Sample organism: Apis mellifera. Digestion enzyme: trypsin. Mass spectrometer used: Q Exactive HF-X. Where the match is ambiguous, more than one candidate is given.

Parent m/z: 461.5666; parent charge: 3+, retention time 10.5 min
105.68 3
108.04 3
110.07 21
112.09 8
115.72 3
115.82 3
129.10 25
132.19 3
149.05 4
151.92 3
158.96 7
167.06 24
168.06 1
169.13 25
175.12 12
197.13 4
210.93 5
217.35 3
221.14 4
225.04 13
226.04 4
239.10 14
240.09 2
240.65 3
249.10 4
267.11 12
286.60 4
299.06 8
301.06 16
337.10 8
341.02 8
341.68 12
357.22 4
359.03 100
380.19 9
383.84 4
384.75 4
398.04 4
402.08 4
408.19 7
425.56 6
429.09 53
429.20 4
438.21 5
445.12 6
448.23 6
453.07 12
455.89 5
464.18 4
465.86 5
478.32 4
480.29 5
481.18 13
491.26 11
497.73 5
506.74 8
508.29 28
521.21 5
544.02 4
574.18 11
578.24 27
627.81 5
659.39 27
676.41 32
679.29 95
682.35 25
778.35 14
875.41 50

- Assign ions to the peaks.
  679.29  y6
875.41  y8
508.29  b4
578.24  y5
110.07  Imm-H
778.35  y7
175.12  y1
491.26  b4-NH3
380.19  int LEH
506.74  y9++
112.09  Imm-R-NH3
480.29  a4
521.21  y4
438.21  y8++
497.73  y9-H2O++
455.89  prec-NH3+++
627.81  y11++
429.20  y8-H2O++

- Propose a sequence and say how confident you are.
  KLEHPVTGC[Carbamidomethyl]GER (99%)

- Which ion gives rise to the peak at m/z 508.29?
  That's b4 at m/z 508.29, in other words the first 4 residues (KLEH), charge 1+.

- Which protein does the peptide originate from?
  Phospholipase A2 (P00630), residues 130 to 141; it is shared, with other genes numbering 1.

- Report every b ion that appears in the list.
  b4.

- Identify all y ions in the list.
  y1, y4, y5, y6, y7, y8, y9 and y11.